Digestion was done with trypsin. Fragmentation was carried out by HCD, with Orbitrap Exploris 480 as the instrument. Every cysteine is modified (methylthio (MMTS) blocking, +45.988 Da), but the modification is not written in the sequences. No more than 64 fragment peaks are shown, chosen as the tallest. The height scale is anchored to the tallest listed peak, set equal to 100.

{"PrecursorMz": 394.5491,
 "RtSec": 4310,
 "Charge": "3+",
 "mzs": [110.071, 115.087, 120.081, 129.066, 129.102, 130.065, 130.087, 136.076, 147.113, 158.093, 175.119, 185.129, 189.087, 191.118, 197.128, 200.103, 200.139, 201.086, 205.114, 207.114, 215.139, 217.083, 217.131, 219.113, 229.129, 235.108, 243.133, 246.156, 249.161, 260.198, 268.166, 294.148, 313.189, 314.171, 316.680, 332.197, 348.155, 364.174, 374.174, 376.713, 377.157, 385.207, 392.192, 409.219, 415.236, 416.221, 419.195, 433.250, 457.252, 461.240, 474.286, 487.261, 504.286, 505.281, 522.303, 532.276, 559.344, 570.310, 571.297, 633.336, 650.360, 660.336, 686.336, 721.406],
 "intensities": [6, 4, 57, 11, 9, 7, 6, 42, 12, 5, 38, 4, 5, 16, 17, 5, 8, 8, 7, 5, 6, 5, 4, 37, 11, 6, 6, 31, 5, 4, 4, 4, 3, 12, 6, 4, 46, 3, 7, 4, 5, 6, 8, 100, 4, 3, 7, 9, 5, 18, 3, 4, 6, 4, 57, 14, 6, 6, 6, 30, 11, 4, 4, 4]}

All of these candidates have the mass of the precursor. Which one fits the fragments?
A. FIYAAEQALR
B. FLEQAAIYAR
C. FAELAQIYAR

Select C (FAELAQIYAR). In terms of matched b and y ions, the counts are 2 for A, 7 for B and 12 for C.

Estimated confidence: secure
Interpreted peaks: y(3) 409.22 | y(4) 522.30 | F immonium 120.08 | b(3) 348.16 | Y immonium 136.08 | y(1) 175.12 | b(2) 219.11 | y(2) 246.16 | y(5)-NH3 633.34 | b(4) 461.24 | a(2) 191.12 | b(5) 532.28 | int AEL 314.17 | y(2)-NH3 229.13 | y(5) 650.36 | y(3)-NH3 392.19 | int AE 201.09 | y(3)(2+) 205.11 | int EL 243.13 | int EL-CO 215.14 | int AELA 385.21 | int YA 235.11 | y(1)-NH3 158.09 | int YA-CO 207.11 | int AQ 200.10 | b(6) 660.34 | int LA 185.13 | y(4)-NH3 505.28 | y(6) 721.41 | int LAQ 313.19